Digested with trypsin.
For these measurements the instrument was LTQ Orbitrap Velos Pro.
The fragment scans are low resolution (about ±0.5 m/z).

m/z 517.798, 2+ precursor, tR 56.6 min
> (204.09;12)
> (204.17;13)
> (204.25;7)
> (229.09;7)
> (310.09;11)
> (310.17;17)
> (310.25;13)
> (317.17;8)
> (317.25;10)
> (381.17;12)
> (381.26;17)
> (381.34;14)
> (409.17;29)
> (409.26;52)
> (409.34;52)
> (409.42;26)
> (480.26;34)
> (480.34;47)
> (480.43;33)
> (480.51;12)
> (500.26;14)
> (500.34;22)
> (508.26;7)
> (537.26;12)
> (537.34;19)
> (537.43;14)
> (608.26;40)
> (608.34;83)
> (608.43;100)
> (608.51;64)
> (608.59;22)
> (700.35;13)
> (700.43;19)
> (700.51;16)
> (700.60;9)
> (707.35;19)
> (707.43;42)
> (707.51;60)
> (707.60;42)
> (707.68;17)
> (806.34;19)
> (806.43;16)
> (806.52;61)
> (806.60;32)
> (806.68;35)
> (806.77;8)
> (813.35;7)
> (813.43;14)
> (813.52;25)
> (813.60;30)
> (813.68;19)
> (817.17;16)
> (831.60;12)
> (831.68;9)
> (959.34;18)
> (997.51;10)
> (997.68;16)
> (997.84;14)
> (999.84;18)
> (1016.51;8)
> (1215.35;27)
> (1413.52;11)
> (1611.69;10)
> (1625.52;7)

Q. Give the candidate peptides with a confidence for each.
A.
#1 EVVVQYLGK: firm, 99%

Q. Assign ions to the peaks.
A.
204.17 y2
229.09 b2
310.17 b3-H2O
317.25 y3
409.34 b4-H2O
480.34 y4
537.34 b5-H2O
608.43 y5
700.43 b6-H2O
707.51 y6
806.52 y7
813.60 b7-H2O
831.60 b7